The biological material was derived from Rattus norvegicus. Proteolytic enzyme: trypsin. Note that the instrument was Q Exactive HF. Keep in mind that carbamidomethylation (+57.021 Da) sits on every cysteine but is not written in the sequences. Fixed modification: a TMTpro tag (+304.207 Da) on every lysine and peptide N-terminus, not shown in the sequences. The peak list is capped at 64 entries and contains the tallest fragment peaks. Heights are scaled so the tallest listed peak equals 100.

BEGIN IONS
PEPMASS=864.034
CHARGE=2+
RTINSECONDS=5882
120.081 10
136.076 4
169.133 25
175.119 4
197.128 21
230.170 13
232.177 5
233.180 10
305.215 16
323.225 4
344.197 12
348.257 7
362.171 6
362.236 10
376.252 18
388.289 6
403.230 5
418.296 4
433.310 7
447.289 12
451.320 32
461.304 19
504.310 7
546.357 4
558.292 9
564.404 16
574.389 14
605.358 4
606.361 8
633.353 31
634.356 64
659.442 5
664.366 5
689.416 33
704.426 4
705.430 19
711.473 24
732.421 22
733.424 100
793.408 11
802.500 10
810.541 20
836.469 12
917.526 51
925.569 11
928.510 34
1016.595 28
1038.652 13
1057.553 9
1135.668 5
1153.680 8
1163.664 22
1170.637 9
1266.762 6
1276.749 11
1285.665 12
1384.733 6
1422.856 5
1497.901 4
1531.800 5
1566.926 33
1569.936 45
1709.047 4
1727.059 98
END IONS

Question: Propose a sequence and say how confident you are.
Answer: GVIDLDVFLK (prob. 99%)

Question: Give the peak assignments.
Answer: imm(F) at 120.081; whole tag at 305.215; internal-DVF at 362.171; b1+ at 362.236; a2+ at 433.310; y1+ at 451.320; b2+ at 461.304; y2+ at 564.404; b3+ at 574.389; b4+ at 689.416; y3+ at 711.473; b5+ at 802.500; y4+ at 810.541; b6+ at 917.526; y5+ at 925.569; b7+ at 1016.595; y6+ at 1038.652; y7-H2O+ at 1135.668; y7+ at 1153.680; b8+ at 1163.664; y8+ at 1266.762; b9+ at 1276.749; p+ at 1727.059

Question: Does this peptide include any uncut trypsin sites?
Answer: No.

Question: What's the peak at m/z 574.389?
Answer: The peak at m/z 574.389 is the ion b3+, which here means the first 3 residues (GVI), charge 1+.